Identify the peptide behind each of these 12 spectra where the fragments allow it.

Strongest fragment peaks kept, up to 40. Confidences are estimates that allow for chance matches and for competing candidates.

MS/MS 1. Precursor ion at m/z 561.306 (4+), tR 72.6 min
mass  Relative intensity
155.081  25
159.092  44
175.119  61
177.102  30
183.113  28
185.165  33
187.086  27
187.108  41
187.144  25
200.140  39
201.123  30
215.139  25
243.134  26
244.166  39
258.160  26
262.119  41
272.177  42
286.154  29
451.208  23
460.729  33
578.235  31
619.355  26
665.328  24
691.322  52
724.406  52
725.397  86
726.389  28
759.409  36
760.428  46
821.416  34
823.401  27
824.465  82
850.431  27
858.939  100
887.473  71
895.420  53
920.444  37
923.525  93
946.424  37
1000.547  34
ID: AALRPTDVVLEVGPGTGNM[Oxidation]TVK with an M+1 precursor
Estimated confidence: fairly high, 90%
Ion assignments: 460.73 y9++, 665.33 y6+, 725.40 b7+, 823.40 y8+, 824.47 b8+, 920.44 y9+, 923.53 b9+

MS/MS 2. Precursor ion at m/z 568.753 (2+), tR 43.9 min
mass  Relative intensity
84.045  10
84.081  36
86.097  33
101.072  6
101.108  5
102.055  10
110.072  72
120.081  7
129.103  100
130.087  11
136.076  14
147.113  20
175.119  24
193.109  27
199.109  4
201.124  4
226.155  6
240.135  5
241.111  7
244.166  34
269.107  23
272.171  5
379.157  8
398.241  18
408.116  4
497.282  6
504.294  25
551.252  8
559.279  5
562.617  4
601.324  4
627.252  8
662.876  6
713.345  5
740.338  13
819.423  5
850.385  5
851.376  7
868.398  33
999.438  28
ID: unassigned

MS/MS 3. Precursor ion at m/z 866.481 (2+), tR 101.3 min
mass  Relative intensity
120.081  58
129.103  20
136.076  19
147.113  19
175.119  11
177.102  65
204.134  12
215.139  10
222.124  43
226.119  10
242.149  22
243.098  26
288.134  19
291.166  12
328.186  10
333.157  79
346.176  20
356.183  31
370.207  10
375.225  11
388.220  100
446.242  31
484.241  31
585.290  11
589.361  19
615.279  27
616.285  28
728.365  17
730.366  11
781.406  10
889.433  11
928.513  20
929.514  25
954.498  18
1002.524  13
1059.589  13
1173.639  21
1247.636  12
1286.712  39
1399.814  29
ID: [Carbamidomethyl]-FQILNDEIITILDK
Estimated confidence: medium, 65%
Ion assignments: 120.08 F immonium, 129.10 y1-H2O+, 147.11 y1+, 177.10 a1+, 333.16 b2+, 375.23 y3+, 446.24 b3+, 589.36 y5+, 1059.59 y9+, 1173.64 y10+, 1286.71 y11+, 1399.81 y12+

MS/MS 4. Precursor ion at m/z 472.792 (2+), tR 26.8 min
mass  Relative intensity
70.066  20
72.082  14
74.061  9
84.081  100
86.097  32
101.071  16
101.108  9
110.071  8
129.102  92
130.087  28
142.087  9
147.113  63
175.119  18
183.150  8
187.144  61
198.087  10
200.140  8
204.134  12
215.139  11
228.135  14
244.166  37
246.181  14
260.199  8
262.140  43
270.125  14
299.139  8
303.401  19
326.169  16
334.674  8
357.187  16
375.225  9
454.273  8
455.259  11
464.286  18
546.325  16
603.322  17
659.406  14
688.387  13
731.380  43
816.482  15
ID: KKEE[Carbamidomethyl]LLK
Estimated confidence: very low, 20%
Not ruled out: KKEE[Carbamidomethyl]ILK (very low, 20%); KKEE[Carbamidomethyl]IIK (very low, 20%); KKE[Carbamidomethyl]ELLK (very low, 20%)
Ion assignments (first sequence): 84.08 K-NH3 immonium, 86.10 L/I immonium, 101.11 a1+, 129.10 y1-H2O+, 130.09 y1-NH3+, 147.11 y1+, 260.20 y2+, 464.29 precursor-NH3++, 688.39 y5+, 816.48 y6+

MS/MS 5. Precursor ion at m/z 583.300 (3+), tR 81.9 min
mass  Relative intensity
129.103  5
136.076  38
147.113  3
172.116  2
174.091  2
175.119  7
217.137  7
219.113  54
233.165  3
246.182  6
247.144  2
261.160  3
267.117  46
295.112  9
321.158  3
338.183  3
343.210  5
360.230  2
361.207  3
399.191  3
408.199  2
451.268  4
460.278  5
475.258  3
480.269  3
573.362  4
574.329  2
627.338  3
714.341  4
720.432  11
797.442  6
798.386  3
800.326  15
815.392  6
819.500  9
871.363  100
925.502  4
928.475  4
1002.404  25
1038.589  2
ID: MLQYC[Propionamide]LQGLFHPAR
Estimated confidence: medium, 65%
Ion assignments: 136.08 Y immonium, 175.12 y1+, 217.14 a2+, 343.21 y3+, 480.27 y4+, 627.34 y5+, 797.44 y7+, 925.50 y8+, 1038.59 y9+

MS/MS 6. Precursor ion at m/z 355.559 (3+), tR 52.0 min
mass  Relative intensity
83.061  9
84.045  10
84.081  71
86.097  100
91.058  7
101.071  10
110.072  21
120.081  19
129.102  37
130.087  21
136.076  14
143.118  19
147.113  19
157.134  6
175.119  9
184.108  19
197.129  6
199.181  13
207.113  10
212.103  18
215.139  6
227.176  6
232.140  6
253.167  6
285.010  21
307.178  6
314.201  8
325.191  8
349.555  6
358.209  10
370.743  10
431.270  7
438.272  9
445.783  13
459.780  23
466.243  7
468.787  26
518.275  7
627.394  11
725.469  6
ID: QT[Dehydrated]LLLRPGGK
Estimated confidence: fairly high, 85%
Ion assignments: 84.05 Q-NH3 immonium, 84.08 K-NH3 immonium, 86.10 L/I immonium, 101.07 a1+, 129.10 y1-H2O+, 130.09 y1-NH3+, 147.11 y1+, 184.11 a2+, 197.13 internal T[Dehydrated]L, 199.18 internal LL-CO, 212.10 b2+, 227.18 internal LL, 307.18 b3-H2O+, 314.20 y6++, 325.19 b3+, 349.56 precursor-H2O+++, 358.21 y4+, 370.74 y7++, 431.27 b8++, 438.27 b4+, 459.78 b9++, 627.39 y6+

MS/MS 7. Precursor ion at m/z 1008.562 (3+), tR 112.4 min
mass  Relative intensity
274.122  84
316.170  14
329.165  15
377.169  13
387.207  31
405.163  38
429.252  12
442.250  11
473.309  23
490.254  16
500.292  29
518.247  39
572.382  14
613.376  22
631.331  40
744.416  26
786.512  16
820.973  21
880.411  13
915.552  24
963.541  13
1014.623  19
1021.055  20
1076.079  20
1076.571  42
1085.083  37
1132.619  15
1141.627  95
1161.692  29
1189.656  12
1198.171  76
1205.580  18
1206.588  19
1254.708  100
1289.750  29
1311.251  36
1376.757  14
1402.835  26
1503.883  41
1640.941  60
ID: not identified

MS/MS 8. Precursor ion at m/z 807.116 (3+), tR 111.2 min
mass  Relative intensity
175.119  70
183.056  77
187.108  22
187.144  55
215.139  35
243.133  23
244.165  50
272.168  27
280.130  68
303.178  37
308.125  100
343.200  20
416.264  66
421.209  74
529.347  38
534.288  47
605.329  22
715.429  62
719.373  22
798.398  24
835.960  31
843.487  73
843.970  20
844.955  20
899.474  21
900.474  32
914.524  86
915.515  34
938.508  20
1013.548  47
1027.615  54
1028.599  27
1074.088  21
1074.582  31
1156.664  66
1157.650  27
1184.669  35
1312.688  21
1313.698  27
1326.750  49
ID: [Carbamidomethyl]-SYIIAGGLGGFGLELAQWLIQR
Estimated confidence: medium, 70%
Ion assignments: 175.12 y1+, 215.14 internal LE-CO, 243.13 internal LE, 280.13 a2+, 303.18 y2+, 308.13 b2+, 416.26 y3+, 421.21 b3+, 529.35 y4+, 534.29 b4+, 605.33 b5+, 715.43 y5+, 719.37 b7+, 843.49 y6+, 914.52 y7+, 1027.62 y8+, 1156.66 y9+, 1326.75 y11+

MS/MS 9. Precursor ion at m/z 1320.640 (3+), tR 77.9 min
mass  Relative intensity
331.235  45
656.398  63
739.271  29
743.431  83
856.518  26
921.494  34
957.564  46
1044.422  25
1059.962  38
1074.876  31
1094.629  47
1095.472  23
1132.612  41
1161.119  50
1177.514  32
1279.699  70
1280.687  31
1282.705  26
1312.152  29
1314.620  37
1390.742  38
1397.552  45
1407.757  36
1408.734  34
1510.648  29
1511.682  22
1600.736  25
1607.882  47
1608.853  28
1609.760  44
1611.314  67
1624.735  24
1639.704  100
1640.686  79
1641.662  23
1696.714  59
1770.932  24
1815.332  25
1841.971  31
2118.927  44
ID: no reliable match

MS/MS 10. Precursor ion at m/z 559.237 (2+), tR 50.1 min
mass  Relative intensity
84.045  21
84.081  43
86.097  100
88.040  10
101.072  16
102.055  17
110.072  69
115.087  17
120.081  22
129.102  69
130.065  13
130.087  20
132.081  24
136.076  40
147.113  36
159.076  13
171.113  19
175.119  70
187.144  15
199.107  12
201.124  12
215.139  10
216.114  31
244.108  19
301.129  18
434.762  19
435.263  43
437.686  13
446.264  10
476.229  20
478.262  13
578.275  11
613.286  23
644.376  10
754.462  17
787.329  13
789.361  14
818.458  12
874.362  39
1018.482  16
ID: GWSC[Propionamide]HWDR
Estimated confidence: fairly high, 90%
Ion assignments: 88.04 D immonium, 110.07 H immonium, 175.12 y1+, 216.11 a2+, 244.11 b2+, 437.69 y6++, 476.23 y3+, 613.29 y4+, 787.33 y5+, 874.36 y6+

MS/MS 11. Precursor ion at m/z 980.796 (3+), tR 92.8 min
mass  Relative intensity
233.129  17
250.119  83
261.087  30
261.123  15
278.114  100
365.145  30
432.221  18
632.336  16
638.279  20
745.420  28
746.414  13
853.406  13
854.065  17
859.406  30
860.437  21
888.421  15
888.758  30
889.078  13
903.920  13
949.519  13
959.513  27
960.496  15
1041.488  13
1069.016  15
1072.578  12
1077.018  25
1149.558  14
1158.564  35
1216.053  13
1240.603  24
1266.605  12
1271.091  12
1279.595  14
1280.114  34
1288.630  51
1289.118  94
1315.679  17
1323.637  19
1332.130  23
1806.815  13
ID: NYSPYYNTIDDLKDQIVDLTVGNNK + a potassium ion in place of a proton (+37.956 Da) (site open)
Estimated confidence: low, 40%
Ion assignments: 233.13 internal PY-CO, 250.12 a2+, 261.09 b2-NH3+, 261.12 internal PY, 278.11 b2+, 365.15 b3+, 432.22 y4+, 632.34 y6+, 745.42 y7+, 860.44 y8+, 888.42 y23+++, 888.76 y23+++ M+1, 903.92 y16-H2O++, 959.51 y9+, 1077.02 y19++, 1149.56 y20-H2O++, 1158.56 y20++, 1279.60 y22-H2O++, 1280.11 y22-NH3++, 1288.63 y22++, 1315.68 y12+, 1323.64 y23-NH3++, 1332.13 y23++

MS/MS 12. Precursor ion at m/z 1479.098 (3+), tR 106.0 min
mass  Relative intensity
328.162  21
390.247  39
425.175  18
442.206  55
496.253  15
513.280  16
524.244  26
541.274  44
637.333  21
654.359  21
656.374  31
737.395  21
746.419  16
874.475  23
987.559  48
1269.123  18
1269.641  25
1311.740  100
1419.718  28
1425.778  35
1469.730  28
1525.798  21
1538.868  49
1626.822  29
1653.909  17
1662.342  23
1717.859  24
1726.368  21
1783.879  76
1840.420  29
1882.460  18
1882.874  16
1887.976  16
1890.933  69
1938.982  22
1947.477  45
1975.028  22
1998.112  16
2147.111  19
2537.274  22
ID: VNNNVLTIDQASDLVTTVFNEATSSFDLNPQVLQQLDSKR with an M+1 precursor
Estimated confidence: high, 99%
Ion assignments: 328.16 b3+, 390.25 y3+, 425.18 b4-NH3+, 442.21 b4+, 513.28 a5+, 524.24 b5-NH3+, 541.27 b5+, 637.33 b6-NH3+, 654.36 b6+, 656.37 y11++, 737.40 b7-H2O+, 746.42 y6+, 874.48 y7+, 987.56 y8+, 1269.12 y22++, 1269.64 b12+, 1311.74 y11+, 1419.72 y25++, 1425.78 y12+, 1525.80 y27++, 1538.87 y13+, 1626.82 y29++, 1653.91 y14+, 1662.34 y30++, 1717.86 y31-NH3++, 1726.37 y31++, 1783.88 y32++, 1840.42 y33++, 1882.46 y34-NH3++, 1887.98 y16+, 1890.93 y34++, 1938.98 y35-NH3++, 1947.48 y35++, 1975.03 y17+, 2147.11 y19+, 2537.27 y22+

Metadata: The specimen is from Homo sapiens. The sample: material: anti-Flag immunoprecipitate from whole-cell lysate; extract: Flag affinity pull-down, SDS-PAGE gel bands. Protease for the digest: trypsin. Run on Q Exactive HF, fragmented with HCD.